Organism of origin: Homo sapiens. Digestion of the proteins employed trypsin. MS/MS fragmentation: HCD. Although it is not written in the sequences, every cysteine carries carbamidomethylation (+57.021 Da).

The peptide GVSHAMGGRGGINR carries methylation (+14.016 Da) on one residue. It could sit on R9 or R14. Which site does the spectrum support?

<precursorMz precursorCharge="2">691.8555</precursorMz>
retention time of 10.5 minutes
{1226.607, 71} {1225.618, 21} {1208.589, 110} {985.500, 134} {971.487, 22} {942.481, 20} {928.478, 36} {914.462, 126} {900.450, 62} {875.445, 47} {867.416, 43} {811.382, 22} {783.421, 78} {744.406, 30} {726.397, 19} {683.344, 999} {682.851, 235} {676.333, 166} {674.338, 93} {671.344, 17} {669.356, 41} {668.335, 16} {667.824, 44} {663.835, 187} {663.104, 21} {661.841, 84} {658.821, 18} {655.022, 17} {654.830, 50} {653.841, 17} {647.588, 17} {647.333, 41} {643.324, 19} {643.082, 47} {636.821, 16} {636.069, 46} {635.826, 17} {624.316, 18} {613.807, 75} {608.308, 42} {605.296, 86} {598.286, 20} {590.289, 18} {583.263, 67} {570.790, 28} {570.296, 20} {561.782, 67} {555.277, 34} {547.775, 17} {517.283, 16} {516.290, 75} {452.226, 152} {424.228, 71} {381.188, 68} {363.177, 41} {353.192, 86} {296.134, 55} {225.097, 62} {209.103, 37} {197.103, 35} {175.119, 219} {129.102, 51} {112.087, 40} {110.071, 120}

Modified at R9: GVSHAMGGR[+14.0157]GGINR. Evidence: y1 at 175.119, y5 at 516.290 and b9 at 867.416. Fits R9. Does not fit R14.

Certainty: confident
Ions assigned: 110.071 Imm-H, 112.087 Imm-R-NH3, 129.102 a2, 175.119 y1, 197.103 int(SH-CO), 209.103 int(HA), 225.097 int(SH), 296.134 int(SHA), 353.192 a4, 363.177 b4-H2O, 381.188 b4, 424.228 a5, 452.226 b5, 516.290 y5, 547.775 b12++, 561.782 y11-NH3++, 570.296 y11++, 583.263 b6, 605.296 y12-NH3++, 613.807 y12++, 654.830 y13-NH3++, 682.851 precursor-H2O++, 683.344 precursor-NH3++, 726.397 y7-NH3, 783.421 y8-NH3, 867.416 b9, 914.462 y9-NH3, 985.500 y10-NH3, 1208.589 b13, 1226.607 y12